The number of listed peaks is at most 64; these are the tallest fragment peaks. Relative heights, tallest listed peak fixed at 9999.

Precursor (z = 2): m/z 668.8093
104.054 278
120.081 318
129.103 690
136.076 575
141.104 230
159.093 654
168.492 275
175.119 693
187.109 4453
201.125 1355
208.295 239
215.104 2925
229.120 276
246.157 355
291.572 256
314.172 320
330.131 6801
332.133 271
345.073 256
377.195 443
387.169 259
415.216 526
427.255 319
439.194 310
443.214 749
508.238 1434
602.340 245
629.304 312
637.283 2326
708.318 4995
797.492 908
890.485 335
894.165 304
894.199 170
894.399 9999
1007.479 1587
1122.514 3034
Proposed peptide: DVDIWAEMMAR (confidence 0.99)
PTMs: none | Monoisotopic mass: 1335.5951 Da | Precursor error: +6.7 ppm | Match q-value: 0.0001 | Measured neutral mass: 1335.604 Da
Peaks accounted for:
  104.054 imm. M
  159.093 imm. W
  175.119 y1
  187.109 a2
  201.125 int(DI-28)
  215.104 b2
  229.120 int(DI)
  246.157 y2
  330.131 b3
  377.195 y3
  387.169 int(WAE)
  439.194 y7-17^2+
  443.214 b4
  508.238 y4
  637.283 y5
  708.318 y6
  894.399 y7
  1007.479 y8
  1122.514 y9

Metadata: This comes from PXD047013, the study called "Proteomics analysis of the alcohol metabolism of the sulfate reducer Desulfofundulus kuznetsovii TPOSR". Sample origin: Desulfofundulus sp. TPOSR. Conditions of this sample: strain: TPOSR (DSM 110707); genome: GCF_011393055.1; material: cells; treatment: lactate (20 mM) as electron donor; time: mid-exponential phase. The sample was digested using trypsin. Recorded with HCD fragmentation (instrument: Orbitrap Exploris 480).